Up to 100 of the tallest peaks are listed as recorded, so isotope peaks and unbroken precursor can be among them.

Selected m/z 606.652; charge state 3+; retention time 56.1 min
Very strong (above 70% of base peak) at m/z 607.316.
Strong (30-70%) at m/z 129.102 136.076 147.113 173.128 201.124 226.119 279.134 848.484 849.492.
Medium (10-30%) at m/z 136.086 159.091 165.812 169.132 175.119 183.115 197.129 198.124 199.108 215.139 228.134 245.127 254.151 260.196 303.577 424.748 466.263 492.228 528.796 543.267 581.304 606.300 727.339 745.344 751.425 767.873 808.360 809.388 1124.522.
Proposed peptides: {"FPSSGPATPQPTALTFAK": "90%"}
Molecular formula: C84H128N20O25 | Calculated monoisotopic mass: 1816.9359 Da | Cleavages seen: 7 of 17 | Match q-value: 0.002 | Species: Bos taurus | Observed mass: 1816.934 Da | Residues the ladder does not order: F1-P2, S3-T8, P9-Q10, T12-L14, F16-A17
Ion assignments:
| m/z | ion |
|---|---|
| 129.102 | y1-H2O |
| 147.113 | y1 |
| 183.115 | y3++ |
| 201.124 | y2-NH3 |
| 226.119 | int GPA |
| 245.127 | b2 |
| 424.748 | y8++ |
| 466.263 | y4 |
| 528.796 | y10-NH3++ |
| 727.339 | b8-H2O |
| 745.344 | b8 |
| 751.425 | y7 |
| 848.484 | y8 |
| 849.492 | y8 isotope |

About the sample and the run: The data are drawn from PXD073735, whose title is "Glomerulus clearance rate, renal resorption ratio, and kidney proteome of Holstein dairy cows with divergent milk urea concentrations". Material from Bos taurus was analysed. Kidney cortex and medulla powder was lysed, separated by SDS-PAGE, and each lane cut into 10 slices for in-gel trypsin digestion. Peptides were run on EASY-nLC 1200 C18 nanoLC with a Q Exactive HF Orbitrap; slice data merged per animal. Sample details: strain: German Holstein; material: kidney cortex and medulla; medium: total mixed ration, 15% crude protein. Digestion was done with trypsin. Instrument: Q Exactive HF.